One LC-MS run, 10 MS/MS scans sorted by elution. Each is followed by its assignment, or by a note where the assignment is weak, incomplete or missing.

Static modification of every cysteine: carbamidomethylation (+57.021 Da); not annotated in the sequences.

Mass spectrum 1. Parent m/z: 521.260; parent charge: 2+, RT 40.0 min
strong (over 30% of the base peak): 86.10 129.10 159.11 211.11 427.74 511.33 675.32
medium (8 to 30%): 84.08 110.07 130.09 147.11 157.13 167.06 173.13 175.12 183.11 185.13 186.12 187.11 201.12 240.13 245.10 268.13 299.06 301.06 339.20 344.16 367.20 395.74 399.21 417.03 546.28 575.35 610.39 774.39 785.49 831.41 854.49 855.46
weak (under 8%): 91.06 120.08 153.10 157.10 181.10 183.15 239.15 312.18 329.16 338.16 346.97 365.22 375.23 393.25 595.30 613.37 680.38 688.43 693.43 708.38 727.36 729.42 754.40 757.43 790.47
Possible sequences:
  VQ[Ammonia-loss]GVEFSHR | fair, 75%
Assigned peaks: 175.12: y1, 312.18: y2, 399.21: y3, 546.28: y4, 675.32: y5, 338.16: y5++, 774.39: y6, 831.41: y7, 211.11: b2, 268.13: b3, 367.20: b4, 329.16: y5-H2O++, 183.11: a2, 240.13: a3, 339.20: a4, 110.07: H immonium, 120.08: F immonium

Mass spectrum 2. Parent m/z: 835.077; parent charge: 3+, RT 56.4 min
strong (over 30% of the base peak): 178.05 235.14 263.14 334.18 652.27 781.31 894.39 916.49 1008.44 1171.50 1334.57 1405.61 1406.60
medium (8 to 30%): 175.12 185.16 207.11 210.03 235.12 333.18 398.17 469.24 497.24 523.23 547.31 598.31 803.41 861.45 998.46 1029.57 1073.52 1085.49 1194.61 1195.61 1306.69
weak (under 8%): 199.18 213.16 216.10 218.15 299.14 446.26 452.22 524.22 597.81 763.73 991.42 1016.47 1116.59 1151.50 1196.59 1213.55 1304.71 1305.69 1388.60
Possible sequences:
  M[Oxidation]TRPLSTLISSSQSCQYTLDAK | fair, 80%
  MTRP[Oxidation]LSTLISSSQSCQYTLDAK | speculative, 5%
The site of the modification is ambiguous.
Protein match: Apolipoprotein B-100 (APOB, P04114) | Position in protein: 231-252 | Organism: Homo sapiens
Assigned peaks (first sequence): 218.15: y2, 333.18: y3, 446.26: y4, 547.31: y5, 998.46: y8, 1085.49: y9, 1213.55: y10, 803.41: b7, 916.49: b8, 1029.57: b9

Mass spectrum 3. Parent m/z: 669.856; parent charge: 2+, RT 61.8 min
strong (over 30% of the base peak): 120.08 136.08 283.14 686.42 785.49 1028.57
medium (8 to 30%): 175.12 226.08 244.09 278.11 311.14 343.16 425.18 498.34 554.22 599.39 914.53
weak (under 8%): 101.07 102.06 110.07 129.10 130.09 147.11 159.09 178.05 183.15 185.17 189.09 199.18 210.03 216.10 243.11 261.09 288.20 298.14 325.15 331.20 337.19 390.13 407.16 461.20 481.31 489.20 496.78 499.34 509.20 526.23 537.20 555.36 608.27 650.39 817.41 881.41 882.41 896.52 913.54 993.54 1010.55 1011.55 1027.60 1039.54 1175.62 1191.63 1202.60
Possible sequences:
  FYNQ[Deamidated]VSTPLLR | firm, 99%
Explained intensity: 85% | Protein match: Inter-alpha-trypsin inhibitor heavy chain H2 (ITIH2, P19823) | Position in protein: 489-499 | Organism: Homo sapiens | Residues whose order the peaks leave open: P8-L9
Assigned peaks: 175.12: y1, 288.20: y2, 498.34: y4, 599.39: y5, 686.42: y6, 785.49: y7, 914.53: y8, 1028.57: y9, 1191.63: y10, 311.14: b2, 425.18: b3, 554.22: b4, 481.31: y4-NH3, 896.52: y8-H2O, 1010.55: y9-H2O, 537.20: b4-NH3, 283.14: a2, 526.23: a4, 189.09: ST internal, 216.10: NQ[Deamidated]-CO internal, 244.09: NQ[Deamidated] internal, 278.11: YN internal, 343.16: NQ[Deamidated]V internal, 407.16: YNQ[Deamidated] internal, 120.08: F immonium, 136.08: Y immonium

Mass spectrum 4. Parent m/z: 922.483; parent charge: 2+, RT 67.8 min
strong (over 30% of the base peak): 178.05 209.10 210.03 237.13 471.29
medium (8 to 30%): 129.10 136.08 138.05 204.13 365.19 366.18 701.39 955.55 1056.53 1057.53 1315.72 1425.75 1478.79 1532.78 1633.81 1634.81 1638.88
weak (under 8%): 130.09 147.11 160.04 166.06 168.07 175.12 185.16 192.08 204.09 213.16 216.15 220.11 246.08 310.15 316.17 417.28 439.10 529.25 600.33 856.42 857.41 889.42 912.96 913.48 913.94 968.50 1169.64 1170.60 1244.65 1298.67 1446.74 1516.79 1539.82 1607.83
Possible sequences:
  VHQ[Deamidated]YFNVELIQ[Deamidated]PGAVK | good, 90%
Explained intensity: 29% | Protein match: Complement C3 (C3, P01024) | Position in protein: 1463-1478 | Organism: Homo sapiens | Residues whose order the peaks leave open: V1-H2, F5-V7, E8-I10, P12-V15
Assigned peaks: 147.11: y1, 471.29: y5, 600.33: y6, 955.55: y9, 1315.72: y12, 1478.79: y13, 1607.83: y14, 237.13: b2, 366.18: b3, 889.42: b7, 1244.65: b10, 129.10: y1-H2O, 130.09: y1-NH3, 913.48: precursor-H2O++, 136.08: Y immonium

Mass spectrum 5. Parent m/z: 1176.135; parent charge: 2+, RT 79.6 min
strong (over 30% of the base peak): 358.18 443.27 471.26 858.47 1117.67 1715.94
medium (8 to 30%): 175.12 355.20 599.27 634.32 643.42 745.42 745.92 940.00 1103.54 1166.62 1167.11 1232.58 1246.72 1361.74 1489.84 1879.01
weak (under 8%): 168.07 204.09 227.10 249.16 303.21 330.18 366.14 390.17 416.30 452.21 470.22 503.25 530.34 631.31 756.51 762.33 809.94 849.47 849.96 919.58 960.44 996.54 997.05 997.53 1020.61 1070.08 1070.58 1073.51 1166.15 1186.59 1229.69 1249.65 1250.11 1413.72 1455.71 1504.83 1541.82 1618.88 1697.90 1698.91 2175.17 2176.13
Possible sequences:
  EPPLWHAEFTKEELVQKLR via the M+1 peak | fair, 65%
Assigned peaks: 175.12: y1, 416.30: y3, 643.42: y5, 756.51: y6, 227.10: b2, 2176.13: b18, 1166.62: precursor-H2O++, 1167.11: precursor-NH3++

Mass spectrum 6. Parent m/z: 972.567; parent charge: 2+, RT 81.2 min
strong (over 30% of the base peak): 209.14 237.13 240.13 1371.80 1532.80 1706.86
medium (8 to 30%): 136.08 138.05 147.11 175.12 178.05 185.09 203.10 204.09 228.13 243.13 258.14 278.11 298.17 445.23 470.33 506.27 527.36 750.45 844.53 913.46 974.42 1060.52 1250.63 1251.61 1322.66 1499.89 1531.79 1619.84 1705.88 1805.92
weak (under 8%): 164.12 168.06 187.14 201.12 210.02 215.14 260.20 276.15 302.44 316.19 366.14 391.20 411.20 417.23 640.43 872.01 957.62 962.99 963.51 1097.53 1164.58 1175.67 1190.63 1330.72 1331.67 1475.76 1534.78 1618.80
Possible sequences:
  TTIEKPVW[Dioxidation]LGFLGPIIK | good, 90%
Explained intensity: 30% | Protein match: Ceruloplasmin (CP, P00450) | Position in protein: 82-98 | Organism: Homo sapiens | Residues whose order the peaks leave open: P6-V7, G10-F11, P14-I15
Assigned peaks: 147.11: y1, 260.20: y2, 470.33: y4, 527.36: y5, 640.43: y6, 844.53: y8, 957.62: y9, 1175.67: y10, 1371.80: y12, 1499.89: y13, 750.45: y13++, 203.10: b2, 316.19: b3, 445.23: b4, 185.09: b2-H2O, 298.17: b3-H2O, 417.23: a4

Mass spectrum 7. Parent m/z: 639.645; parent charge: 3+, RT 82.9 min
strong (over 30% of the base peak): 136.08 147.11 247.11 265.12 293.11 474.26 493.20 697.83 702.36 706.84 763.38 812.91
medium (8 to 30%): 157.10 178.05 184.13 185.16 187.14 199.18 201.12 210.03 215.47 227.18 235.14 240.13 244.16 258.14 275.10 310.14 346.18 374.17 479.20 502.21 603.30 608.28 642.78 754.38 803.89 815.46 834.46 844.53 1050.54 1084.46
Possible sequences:
  EYVLPSFEVIVEPTEK and a calcium ion in place of two protons (+37.947 Da), position not fixed by the fragments | good, 90%
Protein match: Complement C3 (C3, P01024) | Position in protein: 226-241 | Organism: Homo sapiens
Assigned peaks: 147.11: y1, 474.26: y4, 603.30: y5, 702.36: y6, 815.46: y7, 706.84: y12++, 763.38: y13++, 812.91: y14++, 293.11: b2, 258.14: y2-H2O, 697.83: y12-H2O++, 754.38: y13-H2O++, 275.10: b2-H2O, 374.17: b3-H2O, 1084.46: b9-H2O, 265.12: a2, 136.08: Y immonium

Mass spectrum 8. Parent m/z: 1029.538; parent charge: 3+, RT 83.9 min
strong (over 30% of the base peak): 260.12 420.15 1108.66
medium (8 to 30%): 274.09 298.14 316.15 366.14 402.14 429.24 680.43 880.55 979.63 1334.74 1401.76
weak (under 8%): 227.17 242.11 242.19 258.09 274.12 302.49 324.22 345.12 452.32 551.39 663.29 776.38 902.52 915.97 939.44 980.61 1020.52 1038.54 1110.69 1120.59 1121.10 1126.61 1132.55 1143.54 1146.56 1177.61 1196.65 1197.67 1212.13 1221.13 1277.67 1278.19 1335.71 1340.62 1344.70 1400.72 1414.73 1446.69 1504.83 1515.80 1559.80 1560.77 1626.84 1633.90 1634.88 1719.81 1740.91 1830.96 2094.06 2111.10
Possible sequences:
  DTVIKPLLVEPEGLEKETTFNSLLCPSG | firm, 99%
Explained intensity: 65% | Protein match: Alpha-2-macroglobulin (A2M, P01023) | Position in protein: 897-924 | Organism: Homo sapiens | Residues whose order the peaks leave open: D1-V3, K5-L8, P11-E12, G13-L14, K16-F20, P26-G28
Assigned peaks: 260.12: y3, 420.15: y4, 316.15: b3, 429.24: b4, 880.55: b8, 979.63: b9, 1108.66: b10, 1334.74: b12, 1504.83: b14, 1633.90: b15, 1120.59: b20++, 1177.61: b21++, 1221.13: b22++, 1277.67: b23++, 242.11: y3-H2O, 402.14: y4-H2O, 298.14: b3-H2O, 1038.54: b19-NH3++, 1212.13: b22-H2O++, 227.17: LL internal, 242.19: IK internal, 258.09: CP internal, 274.12: LC internal, 324.22: PLL internal, 345.12: CPS internal, 452.32: IKPL internal

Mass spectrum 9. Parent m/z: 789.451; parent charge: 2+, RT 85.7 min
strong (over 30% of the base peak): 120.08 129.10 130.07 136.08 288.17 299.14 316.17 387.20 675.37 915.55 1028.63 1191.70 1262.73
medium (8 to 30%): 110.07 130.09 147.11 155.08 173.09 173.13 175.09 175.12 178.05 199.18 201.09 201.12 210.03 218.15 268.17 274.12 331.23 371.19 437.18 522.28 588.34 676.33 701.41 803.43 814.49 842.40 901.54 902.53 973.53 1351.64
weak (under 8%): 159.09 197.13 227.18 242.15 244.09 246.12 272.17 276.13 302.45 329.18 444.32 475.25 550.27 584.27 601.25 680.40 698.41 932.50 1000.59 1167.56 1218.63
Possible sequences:
  LW[Oxidation]AYLTIQELLAK | fair, 75%
Assigned peaks: 147.11: y1, 218.15: y2, 331.23: y3, 444.32: y4, 701.41: y6, 814.49: y7, 915.55: y8, 1028.63: y9, 1191.70: y10, 1262.73: y11, 316.17: b2, 387.20: b3, 550.27: b4, 129.10: y1-H2O, 130.09: y1-NH3, 201.12: y2-NH3, 288.17: a2, 199.18: LL-CO internal, 227.18: LL internal, 242.15: IQ internal, 246.12: W[Oxidation]A-CO internal, 274.12: W[Oxidation]A internal, 371.19: IQE internal, 437.18: W[Oxidation]AY internal, 136.08: Y immonium, 159.09: W immonium

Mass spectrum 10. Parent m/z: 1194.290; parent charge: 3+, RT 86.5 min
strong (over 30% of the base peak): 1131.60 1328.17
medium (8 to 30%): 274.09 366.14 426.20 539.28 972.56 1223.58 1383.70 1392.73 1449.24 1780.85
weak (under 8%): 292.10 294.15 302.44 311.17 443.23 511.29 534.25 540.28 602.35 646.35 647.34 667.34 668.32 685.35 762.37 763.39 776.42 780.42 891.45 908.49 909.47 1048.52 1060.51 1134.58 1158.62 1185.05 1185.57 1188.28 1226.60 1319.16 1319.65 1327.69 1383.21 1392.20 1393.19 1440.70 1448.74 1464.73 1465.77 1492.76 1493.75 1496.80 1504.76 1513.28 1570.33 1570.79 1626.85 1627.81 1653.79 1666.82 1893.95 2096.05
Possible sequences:
  QTVNLQ[Deamidated]LQPYSLVTTLNSDLKYNALDLTNN[Deamidated]GK | fair, 70%
  QTVNLQ[Deamidated]LQPYSLVTTLNSDLKYNALDLTN[Deamidated]NGK | speculative, 15%
The site of the modification is ambiguous.
Protein match: Apolipoprotein B-100 (APOB, P04114) | Position in protein: 1782-1813 | Organism: Homo sapiens
Assigned peaks (first sequence): 534.25: y5, 647.34: y6, 762.37: y7, 1060.51: y10, 1223.58: y11, 1666.82: y15, 1780.85: y16, 1893.95: y17, 2096.05: y19, 1048.52: y19++, 1328.17: y24++, 1392.20: y25++, 1448.74: y26++, 1513.28: y27++, 1626.85: y29++, 443.23: b4, 685.35: b6, 1319.16: y24-H2O++, 1319.65: y24-NH3++, 1383.21: y25-H2O++, 1383.70: y25-NH3++, 1504.76: y27-NH3++, 311.17: b3-H2O, 426.20: b4-NH3, 539.28: b5-NH3, 667.34: b6-H2O, 668.32: b6-NH3, 780.42: b7-H2O, 908.49: b8-H2O, 909.47: b8-NH3, 1188.28: precursor-H2O+++

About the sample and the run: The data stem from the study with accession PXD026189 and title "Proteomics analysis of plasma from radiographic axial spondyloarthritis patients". Sample origin: Homo sapiens. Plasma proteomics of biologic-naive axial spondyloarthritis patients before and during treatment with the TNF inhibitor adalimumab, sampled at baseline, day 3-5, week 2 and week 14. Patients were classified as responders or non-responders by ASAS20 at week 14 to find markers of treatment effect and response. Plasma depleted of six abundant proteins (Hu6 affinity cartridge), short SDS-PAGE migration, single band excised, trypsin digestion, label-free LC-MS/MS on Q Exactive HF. Conditions of this sample: material: depleted plasma; treatment: adalimumab; clinical group: axial spondyloarthritis, responder. Proteolysis was carried out with trypsin. The experiment used Q Exactive HF as its mass spectrometer.